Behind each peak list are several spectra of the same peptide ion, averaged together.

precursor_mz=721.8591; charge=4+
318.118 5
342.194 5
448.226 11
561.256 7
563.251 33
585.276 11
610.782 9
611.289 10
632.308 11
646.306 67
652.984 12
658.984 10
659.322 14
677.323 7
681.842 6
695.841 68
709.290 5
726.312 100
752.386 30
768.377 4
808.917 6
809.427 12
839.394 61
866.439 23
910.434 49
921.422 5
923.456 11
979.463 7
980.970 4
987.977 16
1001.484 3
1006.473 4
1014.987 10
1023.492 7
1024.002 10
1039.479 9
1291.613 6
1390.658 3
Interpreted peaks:
448.226  y3 +IC[+57.0215]R
563.251  y4 +D
726.312  y5 +Y
839.394  y6 +I
910.434  y7 +A
1039.479  y8 +E
768.377  b7
1006.473  b9 +HT
561.256  b10²⁺ +D
610.782  b11²⁺ +V
1291.613  b12 +A
646.306  b12²⁺
1390.658  b13 +V
695.841  b13²⁺
752.386  b14²⁺ +L
808.917  b15²⁺ +L
866.439  b16²⁺ +D
923.456  b17²⁺ +N
987.977  b18²⁺ +E
658.984  b18³⁺
1023.492  b19²⁺ +A
318.118  y2-NH3
709.290  y5-NH3
979.463  b18-NH3²⁺
1014.987  b19-NH3²⁺
342.194  int. LLD
611.289  b11²⁺ iso1
659.322  b18³⁺ iso1
1024.002  b19²⁺ iso1
Proposed sequence: STHSLLEHTDVAVLLDNEAIYDIC[+57.0215]R
P(correct): 99%
Elemental formula: C124H198N34O43S
Explained intensity: 89%
Bonds covered: 15 of 24

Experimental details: This one is from Zea mays. MS2 fragmentation method: CID.